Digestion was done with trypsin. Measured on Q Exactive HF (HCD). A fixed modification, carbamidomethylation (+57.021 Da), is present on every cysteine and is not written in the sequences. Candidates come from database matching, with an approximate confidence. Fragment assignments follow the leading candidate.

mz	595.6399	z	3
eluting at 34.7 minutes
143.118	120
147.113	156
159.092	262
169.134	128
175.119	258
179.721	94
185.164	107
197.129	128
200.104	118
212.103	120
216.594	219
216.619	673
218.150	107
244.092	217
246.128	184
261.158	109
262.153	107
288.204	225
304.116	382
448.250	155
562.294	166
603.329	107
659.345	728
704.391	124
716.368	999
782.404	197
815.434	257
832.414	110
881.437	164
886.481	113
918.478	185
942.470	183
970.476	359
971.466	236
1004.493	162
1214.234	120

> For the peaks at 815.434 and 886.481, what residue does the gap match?
Difference 71.047, in line with alanine (A) (residue mass 71.037).

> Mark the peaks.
{"y7": 716.37, "y6": 659.35, "b9": 970.48, "y1": 175.12, "y8": 815.43, "b2": 244.09, "y5": 562.29, "b8-H2O": 881.44, "y4": 448.25, "internal PN": 212.10, "y9": 886.48, "y2": 262.15}

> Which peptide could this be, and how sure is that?
DQPRPAFSAVGPNSVSR, probability 99%

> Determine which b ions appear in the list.
b2 and b9.

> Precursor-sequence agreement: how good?
Theory gives m/z 595.6395; the error is then +0.7 ppm.

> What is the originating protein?
Complement C1q subcomponent subunit A (C1QA, Q5E9E3), residues 111 to 127.